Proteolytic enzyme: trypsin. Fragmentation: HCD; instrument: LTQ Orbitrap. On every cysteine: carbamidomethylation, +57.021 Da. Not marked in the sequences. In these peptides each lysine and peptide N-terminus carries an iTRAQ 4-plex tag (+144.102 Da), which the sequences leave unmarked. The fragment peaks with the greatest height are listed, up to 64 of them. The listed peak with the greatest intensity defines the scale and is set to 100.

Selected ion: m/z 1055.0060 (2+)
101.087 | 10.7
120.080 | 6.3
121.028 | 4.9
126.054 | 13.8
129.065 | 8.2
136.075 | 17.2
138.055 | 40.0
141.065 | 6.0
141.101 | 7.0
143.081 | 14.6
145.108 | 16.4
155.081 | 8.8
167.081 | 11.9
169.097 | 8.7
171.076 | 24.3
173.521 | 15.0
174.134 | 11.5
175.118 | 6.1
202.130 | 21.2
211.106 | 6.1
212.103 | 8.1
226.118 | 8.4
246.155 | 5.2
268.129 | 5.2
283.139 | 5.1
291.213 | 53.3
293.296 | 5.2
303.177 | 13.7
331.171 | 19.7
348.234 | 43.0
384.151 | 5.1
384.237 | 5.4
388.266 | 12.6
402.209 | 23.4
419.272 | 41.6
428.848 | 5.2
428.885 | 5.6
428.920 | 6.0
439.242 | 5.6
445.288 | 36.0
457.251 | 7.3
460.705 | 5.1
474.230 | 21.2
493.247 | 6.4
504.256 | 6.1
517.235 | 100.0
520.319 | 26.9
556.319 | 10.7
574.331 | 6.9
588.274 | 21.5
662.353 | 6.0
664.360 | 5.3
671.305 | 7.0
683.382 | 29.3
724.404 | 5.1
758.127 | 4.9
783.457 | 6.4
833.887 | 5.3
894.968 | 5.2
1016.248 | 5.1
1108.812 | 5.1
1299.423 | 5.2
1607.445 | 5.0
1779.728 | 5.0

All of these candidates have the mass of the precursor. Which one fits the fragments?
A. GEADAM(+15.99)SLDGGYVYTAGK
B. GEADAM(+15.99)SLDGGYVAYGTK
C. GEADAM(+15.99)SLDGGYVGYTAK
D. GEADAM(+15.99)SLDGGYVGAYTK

A, i.e. GEADAM(+15.99)SLDGGYVYTAGK. Ion matches (b and y): 10 for A, 7 for B, 7 for C and 7 for D.

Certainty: 0.99
Peak identities: 129.065 [int. AG], 136.075 [immonium Y], 145.108 [intact tag], 174.134 [a1], 202.130 [b1], 291.213 [y1], 303.177 [a2], 331.171 [b2], 348.234 [y2], 402.209 [b3], 419.272 [y3], 517.235 [b4], 520.319 [y4], 588.274 [b5], 671.305 [b6-64], 683.382 [y5]